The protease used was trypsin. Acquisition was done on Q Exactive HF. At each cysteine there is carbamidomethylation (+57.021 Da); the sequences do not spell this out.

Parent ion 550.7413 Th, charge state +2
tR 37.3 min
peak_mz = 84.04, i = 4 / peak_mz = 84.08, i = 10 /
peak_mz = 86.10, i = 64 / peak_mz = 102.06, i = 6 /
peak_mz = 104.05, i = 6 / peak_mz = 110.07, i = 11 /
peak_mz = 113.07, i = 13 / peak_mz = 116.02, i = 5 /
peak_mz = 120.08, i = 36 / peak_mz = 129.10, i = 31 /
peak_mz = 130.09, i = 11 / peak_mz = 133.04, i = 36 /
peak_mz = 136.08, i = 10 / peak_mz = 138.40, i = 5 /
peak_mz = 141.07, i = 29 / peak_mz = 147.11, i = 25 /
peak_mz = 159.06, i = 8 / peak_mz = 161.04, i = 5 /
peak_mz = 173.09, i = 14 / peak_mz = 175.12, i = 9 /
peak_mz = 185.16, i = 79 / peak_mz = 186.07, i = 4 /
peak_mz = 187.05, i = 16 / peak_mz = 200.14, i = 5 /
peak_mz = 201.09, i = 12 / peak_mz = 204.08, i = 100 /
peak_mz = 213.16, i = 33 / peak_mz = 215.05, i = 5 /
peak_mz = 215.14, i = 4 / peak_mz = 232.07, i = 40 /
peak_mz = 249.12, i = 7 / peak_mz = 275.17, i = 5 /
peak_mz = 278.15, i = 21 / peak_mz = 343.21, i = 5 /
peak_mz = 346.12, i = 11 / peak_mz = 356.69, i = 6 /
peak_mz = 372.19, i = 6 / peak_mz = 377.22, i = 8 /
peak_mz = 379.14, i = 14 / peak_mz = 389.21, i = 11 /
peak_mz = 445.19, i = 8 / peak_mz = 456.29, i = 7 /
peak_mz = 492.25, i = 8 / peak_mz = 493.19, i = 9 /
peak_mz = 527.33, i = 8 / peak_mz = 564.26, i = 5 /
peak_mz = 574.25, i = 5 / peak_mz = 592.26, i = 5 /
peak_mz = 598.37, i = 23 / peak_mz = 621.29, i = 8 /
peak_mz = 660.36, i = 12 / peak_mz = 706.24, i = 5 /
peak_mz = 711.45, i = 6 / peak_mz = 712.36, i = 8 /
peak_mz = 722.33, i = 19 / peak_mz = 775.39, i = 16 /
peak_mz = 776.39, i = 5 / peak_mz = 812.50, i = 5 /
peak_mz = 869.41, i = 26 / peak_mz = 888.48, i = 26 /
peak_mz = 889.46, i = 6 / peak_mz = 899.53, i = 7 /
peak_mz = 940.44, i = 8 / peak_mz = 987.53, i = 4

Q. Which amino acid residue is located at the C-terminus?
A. Lysine, symbol K.

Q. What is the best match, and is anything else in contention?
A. CAFTEDVMK
Estimated probability: 99%

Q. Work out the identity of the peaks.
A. {"y1": 147.11, "y2": 278.15, "y3": 377.22, "y4": 492.25, "y5": 621.29, "y6": 722.33, "y7": 869.41, "y8": 940.44, "b2": 232.07, "b3": 379.14, "y1-H2O": 129.10, "y1-NH3": 130.09, "b6-H2O": 706.24, "a1": 133.04, "a2": 204.08, "internal-TED": 346.12, "internal-TEDV": 445.19, "internal-FTED": 493.19, "Imm-E-H2O": 84.04, "Imm-K-NH3": 84.08, "Imm-E": 102.06, "Imm-M": 104.05, "Imm-F": 120.08}

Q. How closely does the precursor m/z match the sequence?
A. The expected m/z is 550.7412, making the error +0.2 ppm.

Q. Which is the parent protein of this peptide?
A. Transketolase (ASPBRDRAFT_194499, A0A1L9UPI5), residues 198 to 206.